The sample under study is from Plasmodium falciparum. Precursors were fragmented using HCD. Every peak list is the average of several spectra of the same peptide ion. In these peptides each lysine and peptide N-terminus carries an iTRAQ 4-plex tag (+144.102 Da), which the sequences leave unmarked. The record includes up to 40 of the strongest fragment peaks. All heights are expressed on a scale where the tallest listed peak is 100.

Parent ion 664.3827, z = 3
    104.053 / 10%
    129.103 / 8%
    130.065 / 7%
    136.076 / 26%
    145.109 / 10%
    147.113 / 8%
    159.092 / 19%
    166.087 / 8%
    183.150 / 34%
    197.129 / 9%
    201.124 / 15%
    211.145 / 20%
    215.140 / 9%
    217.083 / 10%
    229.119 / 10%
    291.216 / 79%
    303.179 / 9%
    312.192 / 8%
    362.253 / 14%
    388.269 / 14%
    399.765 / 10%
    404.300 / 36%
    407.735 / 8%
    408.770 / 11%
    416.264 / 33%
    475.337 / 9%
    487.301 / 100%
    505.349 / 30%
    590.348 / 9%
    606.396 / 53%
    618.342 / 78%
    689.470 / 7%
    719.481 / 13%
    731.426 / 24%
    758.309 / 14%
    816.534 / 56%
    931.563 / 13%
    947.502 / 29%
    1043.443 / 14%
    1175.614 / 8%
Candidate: SALAMLTDIDPLTTLK
Posterior probability: 99%
Chemical formula: C83[13C]6H155N19[15N]2O27S
Theoretical neutral mass: 1990.1264 Da
Explained intensity: 84%
What each peak is: 104.053 is M immonium, 145.109 is whole tag, 183.150 is internal-PL-CO, 197.129 is internal-LT-H2O, 201.124 is internal-DI-CO, 211.145 is internal-PL, 215.140 is internal-LT, 217.083 is internal-TD, 229.119 is internal-DI, 291.216 is y1+, 303.179 is b2+, 312.192 is internal-PLT, 388.269 is a3+, 399.765 is y6-H2O++, 404.300 is y2+, 408.770 is y6++, 416.264 is b3+, 487.301 is b4+, 505.349 is y3+, 590.348 is a5+, 606.396 is y4+, 618.342 is b5+, 719.481 is y5+, 731.426 is b6+, 816.534 is y6+, 931.563 is y7+, 947.502 is b8+, 1175.614 is b10+